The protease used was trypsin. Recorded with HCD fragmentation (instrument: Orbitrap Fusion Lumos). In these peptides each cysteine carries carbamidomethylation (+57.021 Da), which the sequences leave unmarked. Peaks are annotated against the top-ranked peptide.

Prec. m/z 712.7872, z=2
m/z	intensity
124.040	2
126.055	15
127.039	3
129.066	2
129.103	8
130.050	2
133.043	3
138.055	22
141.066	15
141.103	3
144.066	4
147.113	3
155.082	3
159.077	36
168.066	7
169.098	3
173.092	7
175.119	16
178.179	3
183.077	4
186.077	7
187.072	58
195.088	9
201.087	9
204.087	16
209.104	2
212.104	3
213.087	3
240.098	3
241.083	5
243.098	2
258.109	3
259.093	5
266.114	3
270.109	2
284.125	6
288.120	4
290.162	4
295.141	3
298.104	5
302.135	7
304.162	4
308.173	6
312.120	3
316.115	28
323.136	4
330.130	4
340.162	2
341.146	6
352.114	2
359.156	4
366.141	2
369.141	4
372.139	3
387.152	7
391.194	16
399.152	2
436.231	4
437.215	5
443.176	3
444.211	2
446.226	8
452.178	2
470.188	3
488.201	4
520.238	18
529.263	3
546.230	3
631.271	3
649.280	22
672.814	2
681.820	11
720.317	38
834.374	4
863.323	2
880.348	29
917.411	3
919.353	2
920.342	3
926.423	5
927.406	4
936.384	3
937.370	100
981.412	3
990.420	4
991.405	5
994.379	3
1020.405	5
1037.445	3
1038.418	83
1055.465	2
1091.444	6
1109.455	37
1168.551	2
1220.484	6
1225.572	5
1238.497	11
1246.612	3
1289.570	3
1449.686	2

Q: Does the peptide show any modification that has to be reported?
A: The answer is yes: deamidation on Q9 and deamidation on Q12.

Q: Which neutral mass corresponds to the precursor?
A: 1423.560 Da = 2 × (m/z − 1.00728).

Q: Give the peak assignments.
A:
y(1) +R 175.119
y(2) +Q(+0.98) 304.162
y(3) +S 391.194
y(4) +E 520.238
y(5) +Q(+0.98) 649.280
y(6) +A 720.317
y(7) +C 880.348
y(8) +G 937.370
y(9) +T 1038.418
y(10) +A 1109.455
y(11) +E 1238.497
b(2) +GE 187.072
b(3) +E 316.115
b(4) +A 387.152
b(5) +T 488.201
y(5)-18 631.271
y(7)-17 863.323
y(8)-18 919.353
y(8)-17 920.342
y(9)-18 1020.405
y(10)-18 1091.444
y(10)-18^2 546.230
y(11)-18 1220.484
b(3)-18 298.104
b(4)-18 369.141
b(5)-18 470.188
a(2) 159.077
a(3) 288.120
a(4) 359.156
internal AT-18 155.082
internal AT 173.092
internal EA-18 183.077
internal EA 201.087
internal EE-18 241.083
internal EE 259.093
internal EAT-18 284.125
internal EAT 302.135
internal EEA-18 312.120
internal EEA 330.130
C(cam) immonium 133.043

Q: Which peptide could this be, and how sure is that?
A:
* GEEATGCAQ(+0.98)ESQ(+0.98)R, 0.99

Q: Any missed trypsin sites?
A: No.

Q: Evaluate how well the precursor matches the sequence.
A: Theory gives m/z 712.7834; the error is then +5.4 ppm.

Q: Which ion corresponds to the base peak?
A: m/z 937.370: y(8), the last 8 residues (GCAQESQR), charge 1+.